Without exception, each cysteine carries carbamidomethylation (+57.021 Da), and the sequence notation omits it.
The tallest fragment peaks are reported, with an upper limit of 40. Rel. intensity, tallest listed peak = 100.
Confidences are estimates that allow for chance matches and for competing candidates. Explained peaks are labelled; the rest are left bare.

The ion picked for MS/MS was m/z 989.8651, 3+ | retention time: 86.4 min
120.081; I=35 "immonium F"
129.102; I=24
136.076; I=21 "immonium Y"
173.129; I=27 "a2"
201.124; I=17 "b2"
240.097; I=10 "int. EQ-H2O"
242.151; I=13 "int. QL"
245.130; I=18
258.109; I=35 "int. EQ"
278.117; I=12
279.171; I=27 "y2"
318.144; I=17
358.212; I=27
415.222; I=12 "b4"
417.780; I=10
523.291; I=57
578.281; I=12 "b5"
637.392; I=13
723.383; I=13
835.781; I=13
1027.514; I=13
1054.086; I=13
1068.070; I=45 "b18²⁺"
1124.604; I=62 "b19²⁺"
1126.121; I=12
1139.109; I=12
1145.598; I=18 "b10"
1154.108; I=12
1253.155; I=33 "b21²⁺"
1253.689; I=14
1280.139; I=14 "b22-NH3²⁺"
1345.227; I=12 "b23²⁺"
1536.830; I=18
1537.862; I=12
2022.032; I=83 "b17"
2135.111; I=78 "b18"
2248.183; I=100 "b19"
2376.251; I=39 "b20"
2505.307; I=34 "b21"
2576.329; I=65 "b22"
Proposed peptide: SIVDYKPNLDLLEQQHQLIQEALIF [90%]
Chemical formula: C136H215N33O41 | Calculated mass: 2966.5753 Da | Error: -0.6 ppm | Intensity explained: 72% | Bonds covered: 11 of 24 | From protein: Alpha-actinin-4 (ACTN4, O43707) | Organism: Homo sapiens | Observed mass: 2966.573 Da | Specificity: one end was not made by the enzyme | Stretches of unproven order: S1-I2, V3-D4, K6-D10, L11-Q17, I24-F25

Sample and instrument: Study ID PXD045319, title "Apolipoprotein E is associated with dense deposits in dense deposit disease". Sampled organism(s): Homo sapiens. Sample conditions: material: laser-microdissected glomeruli (FFPE kidney biopsy). The digestion used trypsin.